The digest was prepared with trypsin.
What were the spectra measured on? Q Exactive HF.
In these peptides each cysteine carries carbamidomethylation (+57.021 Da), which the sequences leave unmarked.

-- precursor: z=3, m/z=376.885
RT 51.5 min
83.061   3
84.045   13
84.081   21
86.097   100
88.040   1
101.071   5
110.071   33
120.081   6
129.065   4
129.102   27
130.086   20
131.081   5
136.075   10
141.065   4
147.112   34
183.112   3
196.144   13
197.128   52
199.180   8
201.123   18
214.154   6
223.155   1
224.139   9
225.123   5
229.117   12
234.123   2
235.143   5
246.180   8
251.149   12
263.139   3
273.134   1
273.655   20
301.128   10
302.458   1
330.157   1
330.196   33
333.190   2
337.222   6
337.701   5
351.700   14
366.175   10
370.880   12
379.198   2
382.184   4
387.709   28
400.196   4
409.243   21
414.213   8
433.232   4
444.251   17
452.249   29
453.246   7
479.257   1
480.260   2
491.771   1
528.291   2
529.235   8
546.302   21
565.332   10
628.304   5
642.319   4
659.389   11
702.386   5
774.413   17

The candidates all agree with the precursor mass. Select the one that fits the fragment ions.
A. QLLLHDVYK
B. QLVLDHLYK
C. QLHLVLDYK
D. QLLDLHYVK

D: QLLDLHYVK. Count the b and y ions that match: 6 for A, 3 for B, 3 for C and 11 for D.

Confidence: very high
Annotated peaks: 84.045 (imm. Q-NH3), 84.081 (imm. K-NH3), 86.097 (imm. L/I), 88.040 (imm. D), 101.071 (a1), 110.071 (imm. H), 129.102 (y1-H2O), 130.086 (y1-NH3), 136.075 (imm. Y), 147.112 (y1), 201.123 (int(LD-CO)), 214.154 (a2), 223.155 (int(LH-CO)), 224.139 (b2-H2O), 225.123 (b2-NH3), 229.117 (int(LD)), 235.143 (int(YV-CO)), 246.180 (y2), 251.149 (int(LH)), 263.139 (int(YV)), 273.134 (int(HY-CO)), 273.655 (y4(2+)), 301.128 (int(HY)), 330.196 (y5(2+)), 337.222 (b3-H2O), 351.700 (b6-H2O(2+)), 366.175 (int(DLH)), 370.880 (parent-H2O(3+)), 379.198 (y6-NH3(2+)), 387.709 (y6(2+)), 400.196 (int(HYV)), 409.243 (y3), 414.213 (int(LHY)), 433.232 (b7-H2O(2+)), 444.251 (y7(2+)), 452.249 (b4-H2O), 479.257 (int(LDLH)), 491.771 (b8(2+)), 528.291 (y4-H2O), 529.235 (int(DLHY)), 546.302 (y4), 565.332 (b5-H2O), 659.389 (y5), 702.386 (b6-H2O), 774.413 (y6)